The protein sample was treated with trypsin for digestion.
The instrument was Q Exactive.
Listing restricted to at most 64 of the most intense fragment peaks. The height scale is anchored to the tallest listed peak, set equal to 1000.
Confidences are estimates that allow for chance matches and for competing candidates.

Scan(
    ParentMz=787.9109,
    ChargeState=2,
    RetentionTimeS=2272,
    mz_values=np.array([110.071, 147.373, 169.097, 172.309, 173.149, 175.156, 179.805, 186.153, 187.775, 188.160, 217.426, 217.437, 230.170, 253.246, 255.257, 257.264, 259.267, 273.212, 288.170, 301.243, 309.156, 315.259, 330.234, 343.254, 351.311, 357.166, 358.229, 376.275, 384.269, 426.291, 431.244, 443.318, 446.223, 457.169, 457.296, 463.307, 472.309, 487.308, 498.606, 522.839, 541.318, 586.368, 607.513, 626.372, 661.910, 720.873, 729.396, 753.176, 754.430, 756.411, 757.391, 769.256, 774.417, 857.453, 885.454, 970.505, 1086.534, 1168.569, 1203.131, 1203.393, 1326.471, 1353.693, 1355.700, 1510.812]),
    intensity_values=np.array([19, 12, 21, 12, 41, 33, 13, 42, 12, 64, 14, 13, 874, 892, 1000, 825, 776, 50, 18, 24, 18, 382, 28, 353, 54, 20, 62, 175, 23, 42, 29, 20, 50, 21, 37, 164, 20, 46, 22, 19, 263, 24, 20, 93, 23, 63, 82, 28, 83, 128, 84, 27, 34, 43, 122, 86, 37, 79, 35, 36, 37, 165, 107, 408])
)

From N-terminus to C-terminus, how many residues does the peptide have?
Residue count: 9.

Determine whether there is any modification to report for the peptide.
Yes, this peptide has a TMT 6/10/11-plex tag on the N-terminus, oxidation on M2 and a TMT 6/10/11-plex tag on K9.

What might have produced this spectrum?
(+229.16)-LM(+15.99)DSEQYSK(+229.16), 99%

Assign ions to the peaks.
[(230.170, "tag ion"), (315.259, "a1"), (343.254, "b1"), (376.275, "y1"), (426.291, "b2-64"), (463.307, "y2"), (541.318, "b3-64"), (626.372, "y3"), (754.430, "y4"), (757.391, "b5-64"), (885.454, "b6-64"), (970.505, "y6"), (1168.569, "y8-64")]